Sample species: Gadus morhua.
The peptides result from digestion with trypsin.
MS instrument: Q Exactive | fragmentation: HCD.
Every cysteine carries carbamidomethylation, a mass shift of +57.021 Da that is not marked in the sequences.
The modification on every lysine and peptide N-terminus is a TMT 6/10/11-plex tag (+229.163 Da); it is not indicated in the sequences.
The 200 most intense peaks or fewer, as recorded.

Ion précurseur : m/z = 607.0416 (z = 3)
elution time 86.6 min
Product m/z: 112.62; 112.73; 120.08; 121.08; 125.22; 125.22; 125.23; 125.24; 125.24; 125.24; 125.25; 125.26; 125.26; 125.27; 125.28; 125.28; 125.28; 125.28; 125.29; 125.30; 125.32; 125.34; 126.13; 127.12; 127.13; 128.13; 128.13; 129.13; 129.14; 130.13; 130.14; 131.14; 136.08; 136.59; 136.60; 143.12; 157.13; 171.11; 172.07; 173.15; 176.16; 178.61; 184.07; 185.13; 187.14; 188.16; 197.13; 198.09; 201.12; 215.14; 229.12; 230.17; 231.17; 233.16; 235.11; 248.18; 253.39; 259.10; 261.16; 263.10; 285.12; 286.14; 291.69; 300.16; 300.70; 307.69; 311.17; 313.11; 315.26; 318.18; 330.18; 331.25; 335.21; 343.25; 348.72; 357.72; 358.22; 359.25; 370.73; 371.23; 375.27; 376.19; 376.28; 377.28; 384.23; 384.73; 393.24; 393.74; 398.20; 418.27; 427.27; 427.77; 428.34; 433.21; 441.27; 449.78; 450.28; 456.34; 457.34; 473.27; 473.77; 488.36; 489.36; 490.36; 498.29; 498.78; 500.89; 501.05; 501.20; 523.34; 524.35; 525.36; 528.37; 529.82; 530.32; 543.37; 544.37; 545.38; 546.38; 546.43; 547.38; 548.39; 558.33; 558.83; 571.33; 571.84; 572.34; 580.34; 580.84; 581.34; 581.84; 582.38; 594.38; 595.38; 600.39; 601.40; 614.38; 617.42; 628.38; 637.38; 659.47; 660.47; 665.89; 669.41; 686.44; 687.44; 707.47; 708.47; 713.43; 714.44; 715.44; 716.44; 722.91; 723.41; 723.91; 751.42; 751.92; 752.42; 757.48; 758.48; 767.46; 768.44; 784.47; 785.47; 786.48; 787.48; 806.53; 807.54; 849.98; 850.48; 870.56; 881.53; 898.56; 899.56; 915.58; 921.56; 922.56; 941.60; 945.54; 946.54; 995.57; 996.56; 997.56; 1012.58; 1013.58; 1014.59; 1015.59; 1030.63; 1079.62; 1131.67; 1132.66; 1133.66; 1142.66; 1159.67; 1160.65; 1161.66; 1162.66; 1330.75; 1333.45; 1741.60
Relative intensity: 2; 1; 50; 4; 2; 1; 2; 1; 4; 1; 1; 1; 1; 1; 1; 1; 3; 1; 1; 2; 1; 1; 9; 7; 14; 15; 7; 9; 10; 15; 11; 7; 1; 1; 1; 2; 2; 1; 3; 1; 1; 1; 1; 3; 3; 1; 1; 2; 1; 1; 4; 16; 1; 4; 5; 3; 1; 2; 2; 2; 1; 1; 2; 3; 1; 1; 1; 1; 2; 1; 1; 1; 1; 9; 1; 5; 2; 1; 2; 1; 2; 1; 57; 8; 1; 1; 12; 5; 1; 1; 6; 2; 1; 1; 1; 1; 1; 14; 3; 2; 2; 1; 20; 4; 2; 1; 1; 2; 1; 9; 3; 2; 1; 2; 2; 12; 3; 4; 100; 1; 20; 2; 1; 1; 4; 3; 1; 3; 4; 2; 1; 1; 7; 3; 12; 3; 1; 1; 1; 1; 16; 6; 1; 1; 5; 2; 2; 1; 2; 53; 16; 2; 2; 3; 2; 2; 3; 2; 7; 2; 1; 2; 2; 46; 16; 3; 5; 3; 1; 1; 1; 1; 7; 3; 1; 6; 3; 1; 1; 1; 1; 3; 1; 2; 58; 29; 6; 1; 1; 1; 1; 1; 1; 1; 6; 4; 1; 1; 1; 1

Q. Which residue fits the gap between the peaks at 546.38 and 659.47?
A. The interval measures 113.09 and matches leucine or isoleucine (L/I), residue mass 113.08.

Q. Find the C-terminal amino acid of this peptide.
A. Lysine, symbol K.

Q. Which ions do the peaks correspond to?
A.
y1 +K	376.28
y2 +I	489.36
y3 +G	546.38
y4 +L	659.47
y5 +F	806.53
y6 +D	921.56
b1 +L	343.25
b2 +L	456.34
b3 +S	543.37
b4 +G	600.39
b5 +N	714.44
b6 +A	785.47
b7 +L	898.56
b8 +D	1013.58
b9 +F	1160.65
b11 +LG	1330.75
y1-NH3	359.25
y3-H2O	528.37
b3-H2O	525.36
b4-H2O	582.38
b6-H2O	767.46
b6-NH3	768.44
b7-NH3	881.53
b8-H2O	995.57
b8-NH3	996.56
a1	315.26
a2	428.34
a5	686.44
a6	757.48
a7	870.56
a9	1132.66
int(LG-CO)	143.12
int(AL-CO)	157.13
int(LG)	171.11
int(GN)	172.07
int(AL)	185.13
int(LS)	201.12
int(LD)	229.12
int(FL-CO)	233.16
int(DF-CO)	235.11
int(SGN)	259.10
int(FL)	261.16
int(DF)	263.10
int(ALD)	300.16
int(FLG)	318.18
int(LDF)	376.19
int(DFLG)	433.21
Imm-F	120.08
tag ion	230.17
reporter	126.13
reporter	127.12
reporter	127.13
reporter	128.13
reporter	128.13
reporter	129.13
reporter	129.14
reporter	130.13
reporter	130.14
reporter	131.14
Imm-F+i	121.08
tag ion+i	231.17
y1+i	377.28
b2+i	457.34
y2+i	490.36
b3+i	544.37
y3+i	547.38
y3+2i	548.39
b4+i	601.40
y4+i	660.47
a5+i	687.44
b5+i	715.44
b5+2i	716.44
a6+i	758.48
b6+i	786.48
b6+2i	787.48
y5+i	807.54
b7+i	899.56
y6+i	922.56
b8-NH3+i	997.56
b8+i	1014.59
b8+2i	1015.59
a9+i	1133.66
b9+i	1161.66
b9+2i	1162.66

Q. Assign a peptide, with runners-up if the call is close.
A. LLSGNALDFLGIK (confidence 99%)

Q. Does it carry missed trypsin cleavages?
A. No missed cleavages.

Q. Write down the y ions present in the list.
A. y1, y2, y3, y4, y5 and y6.

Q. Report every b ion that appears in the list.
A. b1, b2, b3, b4, b5, b6, b7, b8, b9 and b11.

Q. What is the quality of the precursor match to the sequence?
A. The expected m/z is 607.0413, making the error +0.5 ppm.